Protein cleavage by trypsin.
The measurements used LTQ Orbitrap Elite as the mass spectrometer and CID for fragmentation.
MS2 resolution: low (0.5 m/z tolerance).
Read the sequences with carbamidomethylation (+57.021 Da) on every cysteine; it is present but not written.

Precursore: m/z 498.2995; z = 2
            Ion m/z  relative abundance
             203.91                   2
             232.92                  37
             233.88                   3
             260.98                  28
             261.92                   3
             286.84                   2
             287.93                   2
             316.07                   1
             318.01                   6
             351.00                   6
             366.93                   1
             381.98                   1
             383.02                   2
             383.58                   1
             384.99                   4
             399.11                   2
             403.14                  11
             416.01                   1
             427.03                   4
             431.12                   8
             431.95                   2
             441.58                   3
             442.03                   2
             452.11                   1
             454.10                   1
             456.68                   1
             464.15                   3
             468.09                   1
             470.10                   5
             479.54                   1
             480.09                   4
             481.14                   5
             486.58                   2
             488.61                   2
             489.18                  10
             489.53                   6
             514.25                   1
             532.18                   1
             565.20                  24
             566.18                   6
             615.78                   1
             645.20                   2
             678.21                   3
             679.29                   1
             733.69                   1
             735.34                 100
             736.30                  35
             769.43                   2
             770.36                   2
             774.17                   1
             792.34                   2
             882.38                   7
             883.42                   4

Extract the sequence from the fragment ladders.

The neutral mass of the precursor (m/z 498.2995, 2+) is 994.584 Da.

y series (read from the C-terminus; start 19.018, water plus a proton):
y(n) 351.00: +331.98 = a stretch of undetermined residues
y(n) 464.15: +113.15 = L/I
y(n) 565.20: +101.05 = T
y(n) 678.21: +113.01 = L/I
y(n) 735.34: +57.13 = G
y(n) 882.38: +147.04 = F
Interval from the last y ion to the full peptide (MH+): 113.21 = L/I

The b ions, taken from the N-terminus, build up from a proton (1.007):
b2 260.98: +259.97 = perhaps E + M, or F + L/I, or L/I + M(+15.99), or P + Y (order unknown)
b3 318.01: +57.03 = G
b4 431.12: +113.11 = L/I

Reading, N- to C-terminus: LFGLTL{331.98} (unresolved stretches are given as masses). Any L could be I.

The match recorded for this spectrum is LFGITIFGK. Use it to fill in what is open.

331.98 = FGK (calculated 332.185)
Its calculated mass is 994.585 Da, and the precursor gives 994.584.

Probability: 99%
Explained peaks:
- 351.00: y3
- 464.15: y4
- 565.20: y5
- 678.21: y6
- 735.34: y7
- 882.38: y8
- 441.58: y8^2+
- 260.98: b2
- 318.01: b3
- 431.12: b4
- 403.14: a4
- 232.92: a2 or y4^2+
- 489.18: parent-18^2+
- 431.95: b4 isotope
- 566.18: y5 isotope
- 679.29: y6 isotope
- 736.30: y7 isotope
- 883.42: y8 isotope